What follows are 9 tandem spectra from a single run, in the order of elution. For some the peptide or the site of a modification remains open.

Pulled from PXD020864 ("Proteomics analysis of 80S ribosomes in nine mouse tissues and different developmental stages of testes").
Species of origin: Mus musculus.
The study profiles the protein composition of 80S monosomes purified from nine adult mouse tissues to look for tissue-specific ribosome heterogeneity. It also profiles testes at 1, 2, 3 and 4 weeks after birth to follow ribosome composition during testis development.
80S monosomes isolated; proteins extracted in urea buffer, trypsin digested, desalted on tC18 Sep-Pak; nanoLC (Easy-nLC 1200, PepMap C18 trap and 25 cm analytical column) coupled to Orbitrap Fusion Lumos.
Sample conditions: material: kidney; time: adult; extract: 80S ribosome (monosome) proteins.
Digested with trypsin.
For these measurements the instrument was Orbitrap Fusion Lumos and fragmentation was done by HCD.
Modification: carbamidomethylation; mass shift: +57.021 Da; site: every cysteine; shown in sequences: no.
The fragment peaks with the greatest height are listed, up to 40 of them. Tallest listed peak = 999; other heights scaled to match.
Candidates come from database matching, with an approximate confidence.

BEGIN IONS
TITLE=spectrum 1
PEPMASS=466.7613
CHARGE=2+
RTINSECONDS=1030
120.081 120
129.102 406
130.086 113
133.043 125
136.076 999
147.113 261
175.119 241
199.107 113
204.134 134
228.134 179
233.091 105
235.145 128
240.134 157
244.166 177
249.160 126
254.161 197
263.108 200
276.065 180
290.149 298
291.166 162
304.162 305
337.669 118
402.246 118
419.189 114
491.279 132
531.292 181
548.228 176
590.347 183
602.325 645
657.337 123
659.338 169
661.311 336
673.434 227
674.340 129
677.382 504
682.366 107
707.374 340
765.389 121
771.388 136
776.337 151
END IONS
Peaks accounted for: -
Candidates, best first: no confident match

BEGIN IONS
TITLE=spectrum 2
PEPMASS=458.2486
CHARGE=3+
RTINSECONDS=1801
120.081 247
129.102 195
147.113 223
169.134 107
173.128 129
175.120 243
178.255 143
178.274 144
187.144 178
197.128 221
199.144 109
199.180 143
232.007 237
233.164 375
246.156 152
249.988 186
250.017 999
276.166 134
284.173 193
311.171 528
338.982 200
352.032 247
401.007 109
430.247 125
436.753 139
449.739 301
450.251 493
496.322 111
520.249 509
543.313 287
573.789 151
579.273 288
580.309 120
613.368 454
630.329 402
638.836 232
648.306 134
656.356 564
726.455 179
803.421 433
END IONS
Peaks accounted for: -
Candidates, best first: no reliable match

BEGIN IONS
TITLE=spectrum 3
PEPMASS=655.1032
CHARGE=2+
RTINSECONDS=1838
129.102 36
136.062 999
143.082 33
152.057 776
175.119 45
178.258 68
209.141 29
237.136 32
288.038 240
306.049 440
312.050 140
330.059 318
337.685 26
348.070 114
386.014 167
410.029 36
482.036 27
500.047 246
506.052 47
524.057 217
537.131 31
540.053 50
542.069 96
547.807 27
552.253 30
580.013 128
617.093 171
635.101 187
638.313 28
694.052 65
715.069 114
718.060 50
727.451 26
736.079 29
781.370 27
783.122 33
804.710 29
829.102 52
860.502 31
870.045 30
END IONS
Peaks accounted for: -
Candidates, best first: not identified

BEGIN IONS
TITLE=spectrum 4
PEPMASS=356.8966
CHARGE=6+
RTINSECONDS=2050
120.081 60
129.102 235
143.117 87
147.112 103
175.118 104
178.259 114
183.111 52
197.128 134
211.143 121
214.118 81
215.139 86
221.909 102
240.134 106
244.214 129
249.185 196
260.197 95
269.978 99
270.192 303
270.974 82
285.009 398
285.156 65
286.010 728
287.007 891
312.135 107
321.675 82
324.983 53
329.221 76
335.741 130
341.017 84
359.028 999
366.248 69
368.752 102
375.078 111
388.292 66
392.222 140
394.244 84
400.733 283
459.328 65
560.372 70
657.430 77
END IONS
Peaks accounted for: -
Candidates, best first: no peptide assigned

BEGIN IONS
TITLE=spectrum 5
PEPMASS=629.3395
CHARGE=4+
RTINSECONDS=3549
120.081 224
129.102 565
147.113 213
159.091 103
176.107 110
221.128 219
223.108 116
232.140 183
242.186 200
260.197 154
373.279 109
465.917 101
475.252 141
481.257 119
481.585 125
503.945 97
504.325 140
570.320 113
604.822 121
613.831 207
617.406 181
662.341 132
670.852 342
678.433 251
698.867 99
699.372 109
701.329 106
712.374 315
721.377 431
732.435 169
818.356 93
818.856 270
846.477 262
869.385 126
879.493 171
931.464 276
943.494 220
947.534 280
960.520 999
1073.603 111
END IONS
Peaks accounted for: -
Candidates, best first: no peptide assigned

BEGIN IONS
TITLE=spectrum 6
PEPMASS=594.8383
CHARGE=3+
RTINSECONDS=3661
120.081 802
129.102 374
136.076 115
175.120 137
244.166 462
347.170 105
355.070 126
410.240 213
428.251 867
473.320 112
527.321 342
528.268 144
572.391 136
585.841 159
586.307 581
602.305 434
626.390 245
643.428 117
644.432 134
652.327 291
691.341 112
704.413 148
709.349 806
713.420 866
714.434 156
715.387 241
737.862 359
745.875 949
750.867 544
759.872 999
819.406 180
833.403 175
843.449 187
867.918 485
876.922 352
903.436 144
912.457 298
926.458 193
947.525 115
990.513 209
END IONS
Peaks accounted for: -
Candidates, best first: no reliable match

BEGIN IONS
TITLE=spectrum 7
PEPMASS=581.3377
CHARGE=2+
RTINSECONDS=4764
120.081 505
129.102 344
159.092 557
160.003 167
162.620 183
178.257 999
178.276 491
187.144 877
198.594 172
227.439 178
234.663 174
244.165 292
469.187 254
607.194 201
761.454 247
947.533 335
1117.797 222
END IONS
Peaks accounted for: imm. F 120.081, y1-H2O+ 129.102, imm. W 159.092, a2+ 187.144, y2+ 244.165, y7+ 761.454, y8+ 947.533
Candidates, best first: {"TLWSLVAFPK": "fair"}

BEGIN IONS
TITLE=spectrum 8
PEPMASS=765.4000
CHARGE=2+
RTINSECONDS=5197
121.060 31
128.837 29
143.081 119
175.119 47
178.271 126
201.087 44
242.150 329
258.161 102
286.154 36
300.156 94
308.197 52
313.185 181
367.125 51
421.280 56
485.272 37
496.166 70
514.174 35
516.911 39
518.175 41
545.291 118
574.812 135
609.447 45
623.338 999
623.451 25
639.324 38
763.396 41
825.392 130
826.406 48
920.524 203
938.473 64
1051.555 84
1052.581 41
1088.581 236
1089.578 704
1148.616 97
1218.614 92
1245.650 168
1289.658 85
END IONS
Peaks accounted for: -
Candidates, best first: no reliable match

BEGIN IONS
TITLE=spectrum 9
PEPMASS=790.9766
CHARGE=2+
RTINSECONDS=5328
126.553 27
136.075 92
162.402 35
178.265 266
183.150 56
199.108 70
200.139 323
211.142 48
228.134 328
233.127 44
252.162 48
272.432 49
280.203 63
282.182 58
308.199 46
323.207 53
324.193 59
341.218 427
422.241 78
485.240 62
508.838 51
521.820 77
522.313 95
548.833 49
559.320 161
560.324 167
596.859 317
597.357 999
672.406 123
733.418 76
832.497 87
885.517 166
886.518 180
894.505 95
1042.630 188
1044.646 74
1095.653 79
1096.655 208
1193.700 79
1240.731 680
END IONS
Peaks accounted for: a2+ 200.139, b2+ 228.134, b3-H2O+ 323.207, b3-NH3+ 324.193, b3+ 341.218, y9++ 521.820, y6+ 733.418, y7+ 832.497, y9+ 1042.630, y11+ 1240.731
Candidates, best first: {"NLLPTPIVSWLISK": "fair"}